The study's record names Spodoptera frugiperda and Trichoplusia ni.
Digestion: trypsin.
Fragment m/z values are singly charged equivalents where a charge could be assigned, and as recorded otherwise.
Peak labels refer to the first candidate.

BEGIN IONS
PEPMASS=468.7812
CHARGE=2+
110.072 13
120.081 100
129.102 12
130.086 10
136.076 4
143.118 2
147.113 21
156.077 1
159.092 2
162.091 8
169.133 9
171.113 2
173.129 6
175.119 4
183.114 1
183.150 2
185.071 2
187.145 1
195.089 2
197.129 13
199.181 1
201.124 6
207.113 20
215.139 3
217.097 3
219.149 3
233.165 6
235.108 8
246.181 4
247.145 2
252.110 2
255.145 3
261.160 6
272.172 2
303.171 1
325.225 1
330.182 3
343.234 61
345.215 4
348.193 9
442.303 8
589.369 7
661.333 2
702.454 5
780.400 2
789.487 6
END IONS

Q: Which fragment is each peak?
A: y1+ +K 147.113, y2+ +V 246.181, y3+ +P 343.234, y4+ +V 442.303, y5+ +F 589.369, y6+ +I 702.454, y7+ +S 789.487, b2+ +FS 235.108, b3+ +I 348.193, y1-H2O+ 129.102, y1-NH3+ 130.086, y3-H2O+ 325.225, b2-H2O+ 217.097, b3-H2O+ 330.182, a2+ 207.113, VP-CO internal 169.133, SI-CO internal 173.129, SI-H2O internal 183.114, VP internal 197.129, SI internal 201.124, FV-CO internal 219.149, IF-CO internal 233.165, FV internal 247.145, IF internal 261.160, F immonium 120.081

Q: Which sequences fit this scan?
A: FSIFVPVK
Conf.: secure, 99%

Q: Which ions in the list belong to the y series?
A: y1, y2, y3, y4, y5, y6 and y7.